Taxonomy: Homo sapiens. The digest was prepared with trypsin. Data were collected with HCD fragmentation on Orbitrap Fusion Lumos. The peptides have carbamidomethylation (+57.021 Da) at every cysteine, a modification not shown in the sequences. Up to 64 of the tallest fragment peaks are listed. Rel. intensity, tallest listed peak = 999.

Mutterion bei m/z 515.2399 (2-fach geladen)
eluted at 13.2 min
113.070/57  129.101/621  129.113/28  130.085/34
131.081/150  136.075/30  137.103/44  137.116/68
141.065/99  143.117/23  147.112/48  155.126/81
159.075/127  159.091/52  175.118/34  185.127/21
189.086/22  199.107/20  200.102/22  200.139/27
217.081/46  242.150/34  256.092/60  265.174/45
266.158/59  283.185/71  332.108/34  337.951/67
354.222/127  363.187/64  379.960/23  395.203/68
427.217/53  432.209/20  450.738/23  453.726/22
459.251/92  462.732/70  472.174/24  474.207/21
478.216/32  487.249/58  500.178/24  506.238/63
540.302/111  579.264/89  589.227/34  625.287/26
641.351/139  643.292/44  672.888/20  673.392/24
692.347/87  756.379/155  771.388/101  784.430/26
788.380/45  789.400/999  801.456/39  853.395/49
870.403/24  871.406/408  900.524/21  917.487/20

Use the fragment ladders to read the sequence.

The precursor's neutral mass is 1028.465 Da, given m/z 515.2399 and charge 2+.

The y ions, taken from the C-terminus, build up from water plus a proton (19.018):
y1 155.126: +136.108 = K(+8.01)
y2 283.185: +128.059 = Q
y3 354.222: +71.037 = A
y4 540.302: +186.080 = W
y5 641.351: +101.049 = T
y6 756.379: +115.028 = D
y7 871.406: +115.027 = D
Difference between MH+ and the last y ion: 158.07 = a gap, perhaps A + S, or G + T

Sequence with mass gaps: {158.07}DDTWAQK[Label:13C(6)15N(2)].

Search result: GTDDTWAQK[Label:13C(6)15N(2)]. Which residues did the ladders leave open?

Gap 158.07 -> GT (158.069)
The whole peptide comes to 1028.465 Da, against 1028.465 measured.

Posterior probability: 99%
Matched peaks: 871.406 y7; 756.379 y6; 131.081 a2; 641.351 y5; 354.222 y3; 159.075 b2; 540.302 y4; 141.065 b2-18; 155.126 y1; 283.185 y2; 137.116 y1-18; 506.238 prec-18^2+; 256.092 b3-18; 266.158 y2-17; 159.091 imm(W); 853.395 y7-18; 265.174 y2-18; 332.108 TDD internal; 478.216 y8-17^2+; 472.174 b5-18